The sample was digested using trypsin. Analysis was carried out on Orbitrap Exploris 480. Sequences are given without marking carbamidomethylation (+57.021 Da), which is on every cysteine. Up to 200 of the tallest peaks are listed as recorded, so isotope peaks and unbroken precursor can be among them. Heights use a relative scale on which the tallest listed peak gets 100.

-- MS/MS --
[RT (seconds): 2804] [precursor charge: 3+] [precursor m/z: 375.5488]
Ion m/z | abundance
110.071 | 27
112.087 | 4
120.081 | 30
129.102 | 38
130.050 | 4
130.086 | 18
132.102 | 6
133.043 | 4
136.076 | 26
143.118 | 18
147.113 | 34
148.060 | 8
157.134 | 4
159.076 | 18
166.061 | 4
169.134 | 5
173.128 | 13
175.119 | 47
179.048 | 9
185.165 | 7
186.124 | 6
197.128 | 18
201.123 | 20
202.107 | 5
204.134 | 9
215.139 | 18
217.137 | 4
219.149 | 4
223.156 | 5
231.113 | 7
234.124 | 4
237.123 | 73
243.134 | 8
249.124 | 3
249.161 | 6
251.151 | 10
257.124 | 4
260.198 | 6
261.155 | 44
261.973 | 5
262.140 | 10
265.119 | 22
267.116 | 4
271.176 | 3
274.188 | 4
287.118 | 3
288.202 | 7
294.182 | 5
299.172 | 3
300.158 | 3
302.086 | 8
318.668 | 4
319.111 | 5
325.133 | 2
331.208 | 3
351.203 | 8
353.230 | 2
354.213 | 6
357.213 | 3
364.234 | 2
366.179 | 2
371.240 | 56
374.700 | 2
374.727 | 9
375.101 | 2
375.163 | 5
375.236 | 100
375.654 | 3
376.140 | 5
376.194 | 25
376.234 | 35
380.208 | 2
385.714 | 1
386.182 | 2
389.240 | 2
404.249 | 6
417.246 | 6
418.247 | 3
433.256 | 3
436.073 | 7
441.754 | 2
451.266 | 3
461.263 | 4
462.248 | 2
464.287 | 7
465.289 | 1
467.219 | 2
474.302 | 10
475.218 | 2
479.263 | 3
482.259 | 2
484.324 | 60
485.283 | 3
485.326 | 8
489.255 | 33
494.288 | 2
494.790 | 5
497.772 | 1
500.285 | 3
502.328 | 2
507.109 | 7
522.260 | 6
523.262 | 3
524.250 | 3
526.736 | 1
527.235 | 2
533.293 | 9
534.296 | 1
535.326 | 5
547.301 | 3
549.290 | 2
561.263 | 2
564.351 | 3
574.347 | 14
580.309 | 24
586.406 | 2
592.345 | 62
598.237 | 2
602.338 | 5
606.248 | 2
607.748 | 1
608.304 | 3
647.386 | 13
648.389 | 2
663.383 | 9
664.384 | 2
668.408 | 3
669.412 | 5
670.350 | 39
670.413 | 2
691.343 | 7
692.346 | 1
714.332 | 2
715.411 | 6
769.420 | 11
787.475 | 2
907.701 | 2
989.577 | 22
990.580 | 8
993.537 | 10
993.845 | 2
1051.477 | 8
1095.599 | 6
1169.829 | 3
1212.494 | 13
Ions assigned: 147.113 (y1); 204.134 (y2); 404.249 (y4); 533.293 (y5); 670.350 (y6); 769.420 (y7); 441.754 (y8^2); 243.134 (b2); 592.345 (b5); 129.102 (y1-H2O); 130.086 (y1-NH3); 186.124 (y2-H2O); 993.537 (y9-H2O); 215.139 (a2); 564.351 (a5); 366.179 (internal VHE); 479.263 (internal ELVH); 110.071 (imm(H)); 534.296 (y5 13C)
Hits:
  IELVHETVGK - confident, 99%
Calculated mass: 1123.6237 Da
Precursor error: +0.8 ppm
Explained intensity: 21%
Bonds covered: 7 of 9
Observed mass: 1123.625 Da
Residues whose order the peaks leave open: I1-E2, T7-V8